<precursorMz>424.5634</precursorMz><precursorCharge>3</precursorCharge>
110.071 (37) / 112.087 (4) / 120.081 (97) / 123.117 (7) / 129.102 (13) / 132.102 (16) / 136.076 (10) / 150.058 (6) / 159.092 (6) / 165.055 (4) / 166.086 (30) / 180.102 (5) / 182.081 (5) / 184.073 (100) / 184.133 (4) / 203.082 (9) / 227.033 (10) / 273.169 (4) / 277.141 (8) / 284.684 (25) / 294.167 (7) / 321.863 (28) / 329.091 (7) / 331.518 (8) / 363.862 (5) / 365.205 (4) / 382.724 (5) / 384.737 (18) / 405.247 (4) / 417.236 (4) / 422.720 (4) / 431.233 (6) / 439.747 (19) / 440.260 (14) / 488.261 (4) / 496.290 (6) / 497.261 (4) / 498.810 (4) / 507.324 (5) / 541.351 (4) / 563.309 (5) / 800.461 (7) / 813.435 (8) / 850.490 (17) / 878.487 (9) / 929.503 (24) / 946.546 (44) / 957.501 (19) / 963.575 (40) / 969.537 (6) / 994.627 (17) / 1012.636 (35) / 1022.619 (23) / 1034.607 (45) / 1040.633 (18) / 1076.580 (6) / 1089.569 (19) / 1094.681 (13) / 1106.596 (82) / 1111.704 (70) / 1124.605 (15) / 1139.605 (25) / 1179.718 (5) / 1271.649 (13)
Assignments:
mz,ion
166.086,y1+ +F
294.167,b2+ +HR
382.724,b5++ +WKR
878.487,b6+ +N
439.747,b6++
496.290,b7++ +L
1106.596,b8+ +D
277.141,b2-NH3+
431.233,b6-NH3++
1089.569,b8-NH3+
850.490,a6+
110.071,immonium H
112.087,immonium R-NH3
120.081,immonium F
159.092,immonium W
Best hit: HRWKRNLDF (99%)
PTMs: none | Molecular formula: C58H86N20O13 | Matched intensity: 31% | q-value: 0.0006 | From protein: Plexin domain-containing protein 2 (PLXDC2, Q6UX71) | Stretches of unproven order: H1-R2, W3-R5

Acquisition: The material is from Homo sapiens. Sample details: material: lung tumor tissue; clinical group: non-small cell lung carcinoma; extract: MHC class I immunoprecipitation (W6/32), eluted peptides. The samples were not digested with a protease. The data come from orbitrap.